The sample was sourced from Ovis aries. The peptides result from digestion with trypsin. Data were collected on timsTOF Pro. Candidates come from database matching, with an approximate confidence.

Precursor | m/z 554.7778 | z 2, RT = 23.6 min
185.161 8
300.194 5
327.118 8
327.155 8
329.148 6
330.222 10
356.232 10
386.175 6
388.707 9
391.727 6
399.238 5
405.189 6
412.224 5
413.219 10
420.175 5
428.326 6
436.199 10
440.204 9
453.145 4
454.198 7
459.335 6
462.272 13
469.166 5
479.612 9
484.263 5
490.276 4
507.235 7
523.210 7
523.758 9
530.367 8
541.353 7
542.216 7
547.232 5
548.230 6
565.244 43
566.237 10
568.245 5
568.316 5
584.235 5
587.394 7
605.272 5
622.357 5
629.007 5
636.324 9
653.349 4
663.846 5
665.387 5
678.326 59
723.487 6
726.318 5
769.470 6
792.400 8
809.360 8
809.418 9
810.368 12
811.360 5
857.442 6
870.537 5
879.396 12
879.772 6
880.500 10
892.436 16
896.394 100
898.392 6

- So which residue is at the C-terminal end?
  Arginine (R)

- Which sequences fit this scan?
  VLSMLETC(cam)R
Match confidence: 99%
Other candidates: none

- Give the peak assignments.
  436.199 → y3 +TC(cam)R
565.244 → y4 +E
678.326 → y5 +L
809.360 → y6 +M
405.189 → y6(2+)
896.394 → y7 +S
300.194 → b3 +VLS
547.232 → y4-H2O
413.219 → b4-H2O
185.161 → a2

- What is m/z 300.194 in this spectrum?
  What appears at m/z 300.194 is b3, namely the first 3 residues (VLS), charge 1+.

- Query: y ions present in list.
  y3, y4, y5, y6 and y7.